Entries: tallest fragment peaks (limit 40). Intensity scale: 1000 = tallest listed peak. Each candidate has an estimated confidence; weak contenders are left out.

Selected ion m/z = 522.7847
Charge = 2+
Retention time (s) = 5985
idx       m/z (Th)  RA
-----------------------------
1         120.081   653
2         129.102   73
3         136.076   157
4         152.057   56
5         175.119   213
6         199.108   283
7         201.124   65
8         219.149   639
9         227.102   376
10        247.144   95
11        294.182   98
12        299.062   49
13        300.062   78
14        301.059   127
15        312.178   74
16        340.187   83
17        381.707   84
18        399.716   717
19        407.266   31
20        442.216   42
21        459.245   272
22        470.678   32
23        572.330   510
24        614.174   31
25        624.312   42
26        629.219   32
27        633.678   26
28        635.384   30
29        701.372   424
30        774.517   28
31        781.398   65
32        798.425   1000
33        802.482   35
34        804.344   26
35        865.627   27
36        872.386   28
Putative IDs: {"FVPEIFHR": 0.99}
Molecular formula: C51H73N13O11 | Calculated monoisotopic mass: 1043.5553 Da | Mass error: -0.4 ppm | Intensity explained: 83% | Bond coverage: 6 of 7 | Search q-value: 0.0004 | From protein: DNA topoisomerase 3-alpha (TOP3A, Q13472) | Protein's organism: Homo sapiens | Neutral mass: 1043.555 Da | Specificity: one end was not made by the enzyme
What each peak is: 175.119 y1 | 312.178 y2 | 459.245 y3 | 572.330 y4 | 701.372 y5 | 798.425 y6 | 399.716 y6(2+) | 247.144 b2 | 442.216 y3-NH3 | 781.398 y6-NH3 | 219.149 a2 | 199.108 int PE-CO | 227.102 int PE | 340.187 int PEI | 624.312 int PEIFH | 120.081 immonium F

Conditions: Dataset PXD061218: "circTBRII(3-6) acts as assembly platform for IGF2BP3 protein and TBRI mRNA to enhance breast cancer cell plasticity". Sample from Homo sapiens. The protease here was trypsin. Fragmentation by HCD; spectra measured on Orbitrap Exploris 480.